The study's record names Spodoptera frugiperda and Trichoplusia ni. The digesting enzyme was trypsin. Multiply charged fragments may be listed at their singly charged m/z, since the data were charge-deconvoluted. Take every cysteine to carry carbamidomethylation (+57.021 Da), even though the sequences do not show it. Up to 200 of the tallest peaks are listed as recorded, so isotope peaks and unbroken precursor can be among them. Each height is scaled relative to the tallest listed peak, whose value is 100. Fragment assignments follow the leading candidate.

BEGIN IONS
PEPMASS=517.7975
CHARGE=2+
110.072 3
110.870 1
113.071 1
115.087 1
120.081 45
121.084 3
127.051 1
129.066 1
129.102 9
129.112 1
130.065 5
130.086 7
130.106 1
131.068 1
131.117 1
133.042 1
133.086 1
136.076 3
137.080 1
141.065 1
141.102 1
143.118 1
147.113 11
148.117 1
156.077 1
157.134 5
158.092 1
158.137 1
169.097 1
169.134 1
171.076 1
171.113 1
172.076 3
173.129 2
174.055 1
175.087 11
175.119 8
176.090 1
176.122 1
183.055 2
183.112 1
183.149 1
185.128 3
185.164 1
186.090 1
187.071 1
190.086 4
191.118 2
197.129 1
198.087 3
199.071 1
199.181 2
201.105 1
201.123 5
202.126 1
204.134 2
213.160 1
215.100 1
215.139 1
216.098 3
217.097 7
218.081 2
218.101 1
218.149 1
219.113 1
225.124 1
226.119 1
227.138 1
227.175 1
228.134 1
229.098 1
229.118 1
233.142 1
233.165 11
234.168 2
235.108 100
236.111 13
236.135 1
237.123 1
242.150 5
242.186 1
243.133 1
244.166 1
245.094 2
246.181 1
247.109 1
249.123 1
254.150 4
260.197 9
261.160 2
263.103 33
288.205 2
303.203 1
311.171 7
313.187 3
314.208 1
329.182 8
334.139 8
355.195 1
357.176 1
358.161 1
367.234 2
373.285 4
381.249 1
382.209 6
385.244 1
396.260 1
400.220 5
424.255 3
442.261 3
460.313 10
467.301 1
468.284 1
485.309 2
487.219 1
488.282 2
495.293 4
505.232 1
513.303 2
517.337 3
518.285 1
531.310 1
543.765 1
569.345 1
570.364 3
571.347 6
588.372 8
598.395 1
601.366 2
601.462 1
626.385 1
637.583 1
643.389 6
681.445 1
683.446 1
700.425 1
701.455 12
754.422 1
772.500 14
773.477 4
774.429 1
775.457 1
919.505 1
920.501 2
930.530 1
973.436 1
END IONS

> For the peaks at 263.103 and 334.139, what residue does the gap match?
Gap: 71.036 | Match: alanine (A) | Residue mass: 71.037

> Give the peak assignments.
147.113 -> y1 | 260.197 -> y2 | 373.285 -> y3 | 460.313 -> y4 | 588.372 -> y5 | 701.455 -> y6 | 772.500 -> y7 | 263.103 -> b2 | 334.139 -> b3 | 129.102 -> y1-H2O | 130.086 -> y1-NH3 | 242.186 -> y2-H2O | 570.364 -> y5-H2O | 571.347 -> y5-NH3 | 683.446 -> y6-H2O | 245.094 -> b2-H2O | 235.108 -> a2 | 157.134 -> int. AL-CO | 173.129 -> int. SL-CO | 183.112 -> int. SL-H2O | 185.128 -> int. AL | 191.118 -> int. FA-CO | 198.087 -> int. QS-H2O | 199.181 -> int. LL-CO | 201.123 -> int. SL | 216.098 -> int. QS | 219.113 -> int. FA | 227.175 -> int. LL | 242.150 -> int. LQ | 311.171 -> int. LQS-H2O | 313.187 -> int. ALQ | 314.208 -> int. SLL | 329.182 -> int. LQS | 400.220 -> int. ALQS | 120.081 -> imm(F) | 121.084 -> imm(F) 13C | 148.117 -> y1 13C | 158.137 -> int. AL-CO 13C | 202.126 -> int. SL 13C | 236.111 -> a2 13C

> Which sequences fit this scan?
DFALQSLLK (confident)

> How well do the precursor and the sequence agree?
Using the theoretical m/z of 517.7977, one obtains an error of -0.3 ppm.

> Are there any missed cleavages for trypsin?
The peptide contains none.